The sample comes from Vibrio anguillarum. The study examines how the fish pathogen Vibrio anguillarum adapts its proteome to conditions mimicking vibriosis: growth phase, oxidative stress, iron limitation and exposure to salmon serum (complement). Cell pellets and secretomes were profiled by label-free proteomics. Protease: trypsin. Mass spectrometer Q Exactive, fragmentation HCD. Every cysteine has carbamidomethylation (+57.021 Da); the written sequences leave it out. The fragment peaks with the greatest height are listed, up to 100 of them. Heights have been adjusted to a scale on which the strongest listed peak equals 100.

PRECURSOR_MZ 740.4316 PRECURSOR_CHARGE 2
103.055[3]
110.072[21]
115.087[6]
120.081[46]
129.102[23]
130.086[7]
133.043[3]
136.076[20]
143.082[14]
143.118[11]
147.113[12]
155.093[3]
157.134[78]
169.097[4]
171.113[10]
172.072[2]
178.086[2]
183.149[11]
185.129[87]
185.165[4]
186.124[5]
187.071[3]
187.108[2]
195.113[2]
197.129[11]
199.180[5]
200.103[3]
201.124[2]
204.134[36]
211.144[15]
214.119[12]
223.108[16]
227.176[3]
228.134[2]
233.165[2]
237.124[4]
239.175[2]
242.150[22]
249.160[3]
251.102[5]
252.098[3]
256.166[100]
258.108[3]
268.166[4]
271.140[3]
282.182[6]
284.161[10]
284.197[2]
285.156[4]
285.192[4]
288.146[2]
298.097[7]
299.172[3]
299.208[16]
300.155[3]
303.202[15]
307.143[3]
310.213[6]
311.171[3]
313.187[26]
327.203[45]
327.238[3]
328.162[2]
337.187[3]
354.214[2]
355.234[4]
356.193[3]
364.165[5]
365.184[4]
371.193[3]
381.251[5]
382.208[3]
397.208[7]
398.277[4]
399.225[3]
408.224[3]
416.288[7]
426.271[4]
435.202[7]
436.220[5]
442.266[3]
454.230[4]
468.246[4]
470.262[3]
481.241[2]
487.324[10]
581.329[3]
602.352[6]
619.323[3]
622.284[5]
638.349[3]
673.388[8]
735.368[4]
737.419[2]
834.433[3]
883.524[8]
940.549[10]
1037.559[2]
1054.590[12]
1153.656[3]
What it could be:
1. AIAAVNGPIADALVGK | 99%
Chemical formula: C66H114N18O20
Theoretical neutral mass: 1478.8457 Da
Share of listed intensity explained: 69%
Cleavages seen: 13 of 15
Protein: Enolase (eno, A0A191W6B1)
Position in protein: 67-82
Species: Vibrio anguillarum
Stretches of unproven order: A1-I2, P8-I9
Identified fragments: 115.09 = internal AA-CO, 129.10 = y1-H2O, 130.09 = y1-NH3, 143.08 = internal AA, 143.12 = internal AV-CO, 147.11 = y1, 157.13 = a2, 171.11 = internal AV, 172.07 = internal NG, 183.15 = internal PI-CO, 185.13 = b2, 186.12 = y2-H2O, 187.07 = internal AD, 187.11 = y2-NH3, 204.13 = y2, 211.14 = internal PI, 214.12 = internal VN, 242.15 = internal AAV, 256.17 = b3, 258.11 = internal ADA, 268.17 = internal GPI, 271.14 = internal VNG, 282.18 = internal PIA, 284.20 = internal ALV, 285.16 = internal AVN, 285.19 = y3-H2O, 299.21 = a4, 300.16 = internal IAD, 303.20 = y3, 327.20 = b4, 355.23 = internal IAAV, 356.19 = internal AAVN, 371.19 = internal IADA, 382.21 = internal NGPI, 397.21 = internal PIAD, 398.28 = y4-H2O, 399.23 = internal DALV, 416.29 = y4, 426.27 = b5, 442.27 = y9 2+, 468.25 = internal PIADA, 487.32 = y5, 581.33 = internal PIADAL, 602.35 = y6, 673.39 = y7, 883.52 = y9, 940.55 = y10, 1037.56 = y11-NH3, 1054.59 = y11, 1153.66 = y12